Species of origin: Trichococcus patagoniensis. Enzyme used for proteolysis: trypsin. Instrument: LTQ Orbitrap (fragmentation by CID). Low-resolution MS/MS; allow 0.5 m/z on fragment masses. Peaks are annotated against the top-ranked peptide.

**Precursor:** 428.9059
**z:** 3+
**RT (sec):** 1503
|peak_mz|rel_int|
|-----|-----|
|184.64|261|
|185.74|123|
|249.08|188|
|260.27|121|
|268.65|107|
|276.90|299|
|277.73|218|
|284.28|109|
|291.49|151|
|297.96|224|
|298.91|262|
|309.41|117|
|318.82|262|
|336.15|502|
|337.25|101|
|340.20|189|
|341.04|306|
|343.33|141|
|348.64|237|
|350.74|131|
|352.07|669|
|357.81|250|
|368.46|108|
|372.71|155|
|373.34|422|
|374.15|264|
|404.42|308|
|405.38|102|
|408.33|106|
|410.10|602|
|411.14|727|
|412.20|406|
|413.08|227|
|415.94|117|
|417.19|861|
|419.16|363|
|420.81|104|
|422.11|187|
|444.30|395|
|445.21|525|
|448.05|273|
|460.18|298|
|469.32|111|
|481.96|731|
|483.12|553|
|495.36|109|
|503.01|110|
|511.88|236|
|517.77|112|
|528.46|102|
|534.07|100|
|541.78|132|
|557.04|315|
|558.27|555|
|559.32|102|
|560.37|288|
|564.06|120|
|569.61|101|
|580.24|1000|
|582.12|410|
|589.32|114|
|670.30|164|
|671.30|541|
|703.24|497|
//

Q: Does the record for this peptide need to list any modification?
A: No, none.

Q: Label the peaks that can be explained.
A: y4+ (460.18), y5+ +E (589.32), y6+ +N (703.24), y6++ (352.07), b5+ (582.12), b5++ (291.49), b6++ +N (348.64), b10++ or y10++ (569.61)

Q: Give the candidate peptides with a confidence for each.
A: FHPTVNESILK (99%)

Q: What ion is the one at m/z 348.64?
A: That's b6++ at m/z 348.64, in other words the first 6 residues (FHPTVN), charge 2+.